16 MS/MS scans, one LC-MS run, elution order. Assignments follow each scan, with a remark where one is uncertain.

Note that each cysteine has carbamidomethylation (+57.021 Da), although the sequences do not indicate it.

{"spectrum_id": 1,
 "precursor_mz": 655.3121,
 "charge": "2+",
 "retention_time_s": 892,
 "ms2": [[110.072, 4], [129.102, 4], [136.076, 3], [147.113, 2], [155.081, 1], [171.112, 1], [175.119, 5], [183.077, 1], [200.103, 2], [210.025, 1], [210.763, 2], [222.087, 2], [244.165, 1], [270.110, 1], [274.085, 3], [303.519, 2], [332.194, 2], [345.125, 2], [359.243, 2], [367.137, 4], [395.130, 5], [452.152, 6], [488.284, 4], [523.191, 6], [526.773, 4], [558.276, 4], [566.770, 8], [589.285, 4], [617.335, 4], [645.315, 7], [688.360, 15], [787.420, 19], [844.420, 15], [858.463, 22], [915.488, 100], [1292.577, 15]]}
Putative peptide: [Formyl]-DNHGAVAEEALR [good]
Assignments: 175.12 y1 | 359.24 y3 | 488.28 y4 | 617.34 y5 | 688.36 y6 | 787.42 y7 | 858.46 y8 | 915.49 y9 | 526.77 y10^2+ | 395.13 b3 | 452.15 b4 | 523.19 b5 | 367.14 a3 | 171.11 int. AV | 110.07 imm. H

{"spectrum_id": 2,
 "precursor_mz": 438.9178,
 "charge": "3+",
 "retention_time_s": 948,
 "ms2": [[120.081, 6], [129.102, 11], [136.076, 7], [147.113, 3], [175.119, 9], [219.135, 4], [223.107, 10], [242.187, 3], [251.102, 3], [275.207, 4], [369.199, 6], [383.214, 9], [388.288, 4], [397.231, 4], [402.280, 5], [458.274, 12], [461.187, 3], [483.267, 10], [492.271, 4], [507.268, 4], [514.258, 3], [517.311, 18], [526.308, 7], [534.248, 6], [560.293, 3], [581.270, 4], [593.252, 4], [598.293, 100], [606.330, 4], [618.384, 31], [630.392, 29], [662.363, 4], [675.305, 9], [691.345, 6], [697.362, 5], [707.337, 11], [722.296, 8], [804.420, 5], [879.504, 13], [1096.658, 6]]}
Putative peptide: [Formyl]-LRANDVTELKK [fair]
Assignments: 147.11 y1 | 275.21 y2 | 388.29 y3 | 618.38 y5 | 483.27 b4 | 598.29 b5 | 697.36 b6 | 129.10 y1-H2O | 581.27 b5-NH3 | 242.19 int. LK

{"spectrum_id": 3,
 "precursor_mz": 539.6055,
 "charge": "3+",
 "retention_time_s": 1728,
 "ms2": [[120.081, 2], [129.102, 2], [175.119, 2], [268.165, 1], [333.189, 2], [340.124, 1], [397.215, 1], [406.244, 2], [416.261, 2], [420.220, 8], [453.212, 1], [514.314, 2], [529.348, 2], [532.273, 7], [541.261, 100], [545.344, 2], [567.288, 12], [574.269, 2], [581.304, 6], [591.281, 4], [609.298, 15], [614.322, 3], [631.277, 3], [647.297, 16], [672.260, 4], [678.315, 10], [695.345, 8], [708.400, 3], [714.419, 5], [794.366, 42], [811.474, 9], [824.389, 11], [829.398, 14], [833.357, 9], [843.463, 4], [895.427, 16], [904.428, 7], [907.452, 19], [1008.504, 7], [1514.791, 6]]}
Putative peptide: [Formyl]-KLDSHLAEQFSTGR [fair]
Assignments: 175.12 y1 | 333.19 y3 | 420.22 y4 | 567.29 y5 | 695.35 y6 | 824.39 y7 | 895.43 y8 | 1008.50 y9 | 609.30 b5 | 397.22 b7^2+ | 678.32 y6-NH3 | 129.10 a1 | 581.30 a5 | 340.12 int. DSH | 453.21 int. LDSH | 120.08 imm. F

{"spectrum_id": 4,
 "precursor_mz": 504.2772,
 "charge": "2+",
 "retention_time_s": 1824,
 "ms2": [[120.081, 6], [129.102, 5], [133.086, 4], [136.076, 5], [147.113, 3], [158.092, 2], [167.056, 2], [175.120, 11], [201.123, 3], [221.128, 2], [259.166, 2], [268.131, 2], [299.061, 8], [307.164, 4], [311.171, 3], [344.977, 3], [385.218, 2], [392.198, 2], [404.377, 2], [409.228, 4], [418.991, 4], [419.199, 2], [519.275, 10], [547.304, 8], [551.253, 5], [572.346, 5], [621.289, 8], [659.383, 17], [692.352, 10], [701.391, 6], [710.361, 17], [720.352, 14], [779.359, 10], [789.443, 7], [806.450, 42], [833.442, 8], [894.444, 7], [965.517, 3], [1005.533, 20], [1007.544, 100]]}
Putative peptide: [Formyl]-RIYCVLR [fair]
Assignments: 175.12 y1 | 547.30 y4 | 710.36 y5 | 621.29 b4 | 720.35 b5 | 833.44 b6 | 158.09 y1-NH3 | 1007.54 p | 136.08 imm. Y

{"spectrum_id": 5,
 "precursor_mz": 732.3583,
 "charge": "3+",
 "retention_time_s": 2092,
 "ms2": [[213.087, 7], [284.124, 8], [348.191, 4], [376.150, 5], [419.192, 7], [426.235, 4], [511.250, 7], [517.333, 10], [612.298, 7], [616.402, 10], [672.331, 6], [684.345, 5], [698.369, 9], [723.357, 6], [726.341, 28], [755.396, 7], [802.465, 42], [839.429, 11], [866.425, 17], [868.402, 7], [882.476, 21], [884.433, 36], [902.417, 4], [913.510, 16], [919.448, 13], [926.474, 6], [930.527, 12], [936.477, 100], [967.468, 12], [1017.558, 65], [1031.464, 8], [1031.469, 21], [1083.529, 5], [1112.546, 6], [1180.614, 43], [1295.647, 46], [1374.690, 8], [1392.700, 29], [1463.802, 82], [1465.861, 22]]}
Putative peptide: [Formyl]-TVPTKLEEGEM[Oxidation]PLNTYSNK [speculative]
Assignments: 348.19 y3 | 511.25 y4 | 612.30 y5 | 726.34 y6 | 839.43 y7 | 936.48 y8 | 926.47 b8 | 1112.55 b10 | 919.45 y8-NH3 | 426.24 int. PLNT | 698.37 int. PTKLEE

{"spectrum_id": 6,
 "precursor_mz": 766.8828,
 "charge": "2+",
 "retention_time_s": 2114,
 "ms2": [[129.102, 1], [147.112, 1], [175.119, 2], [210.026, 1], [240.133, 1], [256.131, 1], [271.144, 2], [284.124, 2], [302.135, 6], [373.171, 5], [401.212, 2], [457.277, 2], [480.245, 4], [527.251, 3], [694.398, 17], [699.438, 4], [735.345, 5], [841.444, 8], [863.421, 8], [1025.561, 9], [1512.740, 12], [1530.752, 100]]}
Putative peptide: [Formyl]-TTAAATM[Oxidation]FPHLTAR [tentative]
Assignments: 175.12 y1 | 694.40 y6 | 302.14 b3 | 373.17 b4 | 284.12 b3-H2O | 527.25 b6-H2O

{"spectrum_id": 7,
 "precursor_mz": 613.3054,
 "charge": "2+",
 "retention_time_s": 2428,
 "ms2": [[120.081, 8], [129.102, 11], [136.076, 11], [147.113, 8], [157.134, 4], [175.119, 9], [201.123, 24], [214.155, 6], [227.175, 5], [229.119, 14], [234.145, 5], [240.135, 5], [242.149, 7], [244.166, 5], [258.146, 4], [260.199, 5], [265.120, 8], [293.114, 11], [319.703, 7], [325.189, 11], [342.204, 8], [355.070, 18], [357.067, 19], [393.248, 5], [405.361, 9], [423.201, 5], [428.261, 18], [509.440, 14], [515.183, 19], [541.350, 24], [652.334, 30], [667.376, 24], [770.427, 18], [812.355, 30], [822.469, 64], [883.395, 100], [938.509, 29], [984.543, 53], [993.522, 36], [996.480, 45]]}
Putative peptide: DIIACGFDVSK at M+1 [good]
Assignments: 147.11 y1 | 234.15 y2 | 652.33 y6 | 812.36 y7 | 883.40 y8 | 996.48 y9 | 229.12 b2 | 342.20 b3 | 129.10 y1-H2O | 201.12 a2 | 120.08 imm. F

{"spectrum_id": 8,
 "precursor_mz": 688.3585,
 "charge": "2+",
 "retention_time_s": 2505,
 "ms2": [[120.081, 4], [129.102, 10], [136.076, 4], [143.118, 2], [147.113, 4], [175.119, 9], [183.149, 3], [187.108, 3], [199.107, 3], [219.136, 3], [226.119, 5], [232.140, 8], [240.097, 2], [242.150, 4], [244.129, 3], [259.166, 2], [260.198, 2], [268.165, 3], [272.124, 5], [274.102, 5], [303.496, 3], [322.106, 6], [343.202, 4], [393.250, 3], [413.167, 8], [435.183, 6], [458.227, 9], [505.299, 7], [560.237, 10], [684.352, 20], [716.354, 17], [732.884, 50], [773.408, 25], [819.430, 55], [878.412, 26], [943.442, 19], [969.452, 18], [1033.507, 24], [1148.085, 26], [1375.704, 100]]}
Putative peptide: [Formyl]-SVKDVPAEDFIK [fair]; else SVK[Formyl]DVPAEDFIK [speculative]
Assignments for the leading candidate: 147.11 y1 | 260.20 y2 | 819.43 y7 | 1033.51 y9 | 343.20 b3 | 458.23 b4 | 969.45 b9 | 129.10 y1-H2O | 187.11 a2 | 268.17 int. VPA | 413.17 int. PAED | 560.24 int. PAEDF | 120.08 imm. F

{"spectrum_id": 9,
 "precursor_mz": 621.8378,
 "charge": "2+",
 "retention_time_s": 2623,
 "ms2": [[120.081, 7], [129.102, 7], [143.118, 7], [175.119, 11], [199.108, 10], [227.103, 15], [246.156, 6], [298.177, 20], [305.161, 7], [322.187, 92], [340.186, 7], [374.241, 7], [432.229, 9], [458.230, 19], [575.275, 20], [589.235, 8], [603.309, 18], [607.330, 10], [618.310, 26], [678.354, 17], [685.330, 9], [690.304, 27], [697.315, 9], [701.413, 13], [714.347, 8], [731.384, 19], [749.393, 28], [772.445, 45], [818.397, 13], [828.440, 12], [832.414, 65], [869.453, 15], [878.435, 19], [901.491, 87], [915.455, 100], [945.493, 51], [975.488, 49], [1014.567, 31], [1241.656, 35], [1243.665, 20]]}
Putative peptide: [Formyl]-VAVLTQNDNIK [good]
Assignments: 374.24 y3 | 603.31 y5 | 832.41 y7 | 945.49 y8 | 199.11 b2 | 298.18 b3 | 129.10 y1-H2O | 714.35 y6-NH3

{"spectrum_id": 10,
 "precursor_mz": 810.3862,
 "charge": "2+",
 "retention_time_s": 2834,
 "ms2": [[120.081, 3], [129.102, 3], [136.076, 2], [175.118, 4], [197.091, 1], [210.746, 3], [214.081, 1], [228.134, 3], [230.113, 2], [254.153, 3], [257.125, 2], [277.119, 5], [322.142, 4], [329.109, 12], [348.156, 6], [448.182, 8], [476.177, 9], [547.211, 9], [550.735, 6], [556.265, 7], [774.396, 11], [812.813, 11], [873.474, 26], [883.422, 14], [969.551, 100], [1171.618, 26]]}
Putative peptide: [Formyl]-ANDFAAEVAQQTQAK [tentative]
Assignments: 774.40 y7 | 873.47 y8 | 214.08 b2 | 329.11 b3 | 476.18 b4 | 547.21 b5 | 129.10 y1-H2O | 448.18 a4 | 120.08 imm. F

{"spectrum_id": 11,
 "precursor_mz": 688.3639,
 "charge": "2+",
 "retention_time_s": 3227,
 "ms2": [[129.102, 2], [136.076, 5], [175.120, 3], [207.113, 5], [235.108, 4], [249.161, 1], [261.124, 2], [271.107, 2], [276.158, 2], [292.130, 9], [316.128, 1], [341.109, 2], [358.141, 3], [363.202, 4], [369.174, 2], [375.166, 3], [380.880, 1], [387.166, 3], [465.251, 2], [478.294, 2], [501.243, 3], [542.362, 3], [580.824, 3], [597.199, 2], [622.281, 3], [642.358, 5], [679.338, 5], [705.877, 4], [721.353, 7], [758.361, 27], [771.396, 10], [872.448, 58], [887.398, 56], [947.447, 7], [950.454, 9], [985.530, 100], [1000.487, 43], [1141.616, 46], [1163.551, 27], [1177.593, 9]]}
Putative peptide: AYGVLTED[Dehydrated]GISLR [fair]; else AYGVLTEDGIS[Dehydrated]LR [speculative]
Assignments for the leading candidate: 175.12 y1 | 642.36 y6 | 771.40 y7 | 872.45 y8 | 985.53 y9 | 1141.62 y11 | 235.11 b2 | 292.13 b3 | 207.11 a2 | 136.08 imm. Y

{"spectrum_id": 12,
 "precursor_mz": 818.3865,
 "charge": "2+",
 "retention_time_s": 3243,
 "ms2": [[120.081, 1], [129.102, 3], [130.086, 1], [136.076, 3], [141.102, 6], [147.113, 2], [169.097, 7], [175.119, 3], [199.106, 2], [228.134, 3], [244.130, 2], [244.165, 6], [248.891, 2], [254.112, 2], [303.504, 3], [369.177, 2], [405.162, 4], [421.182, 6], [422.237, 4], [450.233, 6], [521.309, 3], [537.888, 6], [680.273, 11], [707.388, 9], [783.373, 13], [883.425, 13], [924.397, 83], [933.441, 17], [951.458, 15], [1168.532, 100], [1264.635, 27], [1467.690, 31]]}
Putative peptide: APPTTPFPFCVCNK [good]
Assignments: 147.11 y1 | 421.18 y3 | 680.27 y5 | 924.40 y7 | 1168.53 y9 | 1467.69 y12 | 169.10 b2 | 129.10 y1-H2O | 130.09 y1-NH3 | 244.13 y2-NH3 | 450.23 b5-H2O | 141.10 a2 | 199.11 int. PT | 405.16 int. PFC | 120.08 imm. F

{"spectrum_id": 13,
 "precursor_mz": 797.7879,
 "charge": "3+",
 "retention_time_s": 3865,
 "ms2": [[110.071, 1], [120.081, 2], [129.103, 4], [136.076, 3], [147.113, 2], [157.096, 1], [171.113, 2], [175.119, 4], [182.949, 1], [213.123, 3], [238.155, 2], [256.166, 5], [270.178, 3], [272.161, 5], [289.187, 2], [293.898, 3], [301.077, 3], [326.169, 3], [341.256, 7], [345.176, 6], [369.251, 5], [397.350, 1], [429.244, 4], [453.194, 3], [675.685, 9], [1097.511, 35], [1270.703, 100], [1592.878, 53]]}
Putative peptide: [Formyl]-KVLVSPEVAAVPLKDVDGQLASK [speculative]; else K[Formyl]VLVSPEVAAVPLKDVDGQLASK [speculative]
Assignments for the leading candidate: 147.11 y1 | 1270.70 y12 | 157.10 b1 | 256.17 b2 | 369.25 b3 | 238.16 b2-H2O | 129.10 a1 | 341.26 a3 | 171.11 int. VA | 272.16 int. LAS | 326.17 int. PEV

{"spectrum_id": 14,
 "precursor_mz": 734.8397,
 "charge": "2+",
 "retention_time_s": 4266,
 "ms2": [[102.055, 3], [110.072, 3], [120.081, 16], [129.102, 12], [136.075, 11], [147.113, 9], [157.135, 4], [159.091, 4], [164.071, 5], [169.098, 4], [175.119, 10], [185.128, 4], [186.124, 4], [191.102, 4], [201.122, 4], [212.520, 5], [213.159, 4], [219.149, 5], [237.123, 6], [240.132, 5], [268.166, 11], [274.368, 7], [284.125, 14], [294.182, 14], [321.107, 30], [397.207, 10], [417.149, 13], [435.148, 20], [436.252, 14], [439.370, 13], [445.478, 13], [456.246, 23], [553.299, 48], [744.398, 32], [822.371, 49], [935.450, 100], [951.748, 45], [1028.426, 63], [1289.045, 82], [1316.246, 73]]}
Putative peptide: [Formyl]-YENVLHDEFFK [good]
Assignments: 147.11 y1 | 294.18 y2 | 822.37 y6 | 935.45 y7 | 321.11 b2 | 435.15 b3 | 1028.43 b8 | 129.10 y1-H2O | 164.07 a1 | 213.16 int. VL | 102.06 imm. E | 110.07 imm. H | 120.08 imm. F | 136.08 imm. Y

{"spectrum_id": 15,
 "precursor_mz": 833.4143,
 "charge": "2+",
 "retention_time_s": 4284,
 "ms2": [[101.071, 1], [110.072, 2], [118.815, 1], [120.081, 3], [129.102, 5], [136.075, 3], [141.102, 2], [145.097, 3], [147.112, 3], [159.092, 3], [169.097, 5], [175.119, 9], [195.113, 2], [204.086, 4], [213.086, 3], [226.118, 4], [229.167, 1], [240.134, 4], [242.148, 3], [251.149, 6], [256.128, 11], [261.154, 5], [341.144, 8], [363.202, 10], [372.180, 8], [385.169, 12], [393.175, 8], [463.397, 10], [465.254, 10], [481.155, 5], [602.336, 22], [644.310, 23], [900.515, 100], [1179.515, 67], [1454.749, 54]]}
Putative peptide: [Formyl]-VQEVQHEWDLLNK [tentative]
Assignments: 147.11 y1 | 261.15 y2 | 256.13 b2 | 385.17 b3 | 129.10 y1-H2O | 101.07 imm. Q | 110.07 imm. H | 159.09 imm. W

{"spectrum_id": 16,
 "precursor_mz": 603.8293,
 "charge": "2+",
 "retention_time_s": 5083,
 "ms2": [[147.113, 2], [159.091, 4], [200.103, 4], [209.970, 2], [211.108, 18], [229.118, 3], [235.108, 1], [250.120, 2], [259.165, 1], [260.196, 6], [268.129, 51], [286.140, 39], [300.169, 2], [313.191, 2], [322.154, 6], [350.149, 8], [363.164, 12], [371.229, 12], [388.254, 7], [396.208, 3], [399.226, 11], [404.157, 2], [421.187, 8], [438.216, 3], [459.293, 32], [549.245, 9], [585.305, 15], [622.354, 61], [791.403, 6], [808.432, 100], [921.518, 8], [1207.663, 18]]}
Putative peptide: [Formyl]-VTGLWYAQLK [good]
Assignments: 147.11 y1 | 260.20 y2 | 388.25 y3 | 459.29 y4 | 622.35 y5 | 808.43 y6 | 921.52 y7 | 229.12 b2 | 286.14 b3 | 399.23 b4 | 585.31 b5 | 371.23 y3-NH3 | 791.40 y6-NH3 | 396.21 y6-NH3^2+ | 211.11 b2-H2O | 268.13 b3-H2O | 200.10 int. AQ | 235.11 int. YA | 300.17 int. LW | 322.15 int. WY-CO | 350.15 int. WY | 363.16 int. YAQ | 421.19 int. WYA | 549.25 int. WYAQ | 159.09 imm. W

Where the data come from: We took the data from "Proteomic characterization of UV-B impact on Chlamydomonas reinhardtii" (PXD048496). The sample comes from Chlamydomonas reinhardtii. Conditions of this sample: material: cells, membrane-enriched pellet; treatment: UV-B; time: 16 h; medium: High Salt Medium. Enzymatic digestion was performed using trypsin. Mass spectrometer: Q Exactive HF.